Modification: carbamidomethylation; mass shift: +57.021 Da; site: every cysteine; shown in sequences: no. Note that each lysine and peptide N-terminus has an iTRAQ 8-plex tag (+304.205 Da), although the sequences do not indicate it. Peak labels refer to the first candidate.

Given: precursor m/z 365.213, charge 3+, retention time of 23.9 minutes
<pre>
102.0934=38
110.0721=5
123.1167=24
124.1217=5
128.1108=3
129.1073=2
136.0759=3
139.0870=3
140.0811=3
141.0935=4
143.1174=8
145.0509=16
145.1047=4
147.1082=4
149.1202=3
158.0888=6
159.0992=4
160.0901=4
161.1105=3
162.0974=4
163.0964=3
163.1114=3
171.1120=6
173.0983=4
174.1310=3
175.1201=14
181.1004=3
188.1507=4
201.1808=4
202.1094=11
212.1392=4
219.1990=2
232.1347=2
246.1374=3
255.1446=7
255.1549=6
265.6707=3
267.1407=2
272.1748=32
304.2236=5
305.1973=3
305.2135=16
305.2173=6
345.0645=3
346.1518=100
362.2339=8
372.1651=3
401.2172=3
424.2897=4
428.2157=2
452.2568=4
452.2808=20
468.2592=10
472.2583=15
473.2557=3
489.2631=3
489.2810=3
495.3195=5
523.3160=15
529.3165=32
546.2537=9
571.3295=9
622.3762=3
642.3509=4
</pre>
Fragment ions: {"y1": 175.1201, "y2": 272.1748, "y3": 401.2172, "y4": 472.2583, "y4³⁺": 158.0888, "y5": 571.3295, "y6": 642.3509, "b1": 452.2808, "b2": 523.3160, "b3": 622.3762, "y2-NH3": 255.1446, "a1": 424.2897, "a2": 495.3195, "whole tag": 305.2135}
Match: FAVAEPR
Est. probability: 0.99
Formula: C43[13C]7H80N13[15N]O13
Intensity explained: 28%
Bond coverage: 6 of 6
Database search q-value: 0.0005
Neutral mass: 1092.617 Da

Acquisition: Source species: Felis catus. Cats were orally infected with Toxoplasma gondii PRU cysts or given PBS, and six organs were harvested on day 7 post-infection. iTRAQ 8-plex proteomics compared infected and control cats in each organ. The sample: time: 7 days post-infection. Proteins were proteolysed with trypsin. Instrument: TripleTOF 5600.